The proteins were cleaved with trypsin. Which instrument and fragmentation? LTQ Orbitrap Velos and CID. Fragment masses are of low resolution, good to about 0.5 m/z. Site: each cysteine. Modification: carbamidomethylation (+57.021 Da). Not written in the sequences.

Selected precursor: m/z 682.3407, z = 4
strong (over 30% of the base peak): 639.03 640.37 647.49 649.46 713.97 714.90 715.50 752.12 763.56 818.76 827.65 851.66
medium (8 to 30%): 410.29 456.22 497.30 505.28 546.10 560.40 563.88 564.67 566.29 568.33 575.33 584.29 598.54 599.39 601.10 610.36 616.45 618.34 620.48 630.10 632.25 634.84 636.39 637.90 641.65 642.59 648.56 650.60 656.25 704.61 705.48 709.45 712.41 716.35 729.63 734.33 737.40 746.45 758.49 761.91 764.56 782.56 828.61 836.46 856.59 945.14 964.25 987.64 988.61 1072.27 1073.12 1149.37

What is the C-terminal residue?
Lysine (K)

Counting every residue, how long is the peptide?
The peptide is 26 residues long.

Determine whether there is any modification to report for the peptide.
Yes - a heavy SILAC label on K26.

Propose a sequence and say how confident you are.
SSPIAQPASSFQVETASQGHSISHHK[Label:13C(6)15N(2)] (confidence 99%)

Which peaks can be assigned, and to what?
649.46: y12++; 713.97: y13++; 763.56: y14++; 827.65: y15++; 1072.27: y20++; 851.66: y24+++; 456.22: b5; 584.29: b6; 715.50: b14++; 566.29: b6-H2O; 734.33: b8-H2O

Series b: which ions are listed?
b5, b6 and b14.

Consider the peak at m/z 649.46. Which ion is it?
Ion: y12++. m/z: 649.46. Corresponds to the last 12 residues (TASQGHSISHHK), charge 2+.

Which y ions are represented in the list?
y12, y13, y14, y15, y20 and y24.

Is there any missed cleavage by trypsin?
Zero missed sites.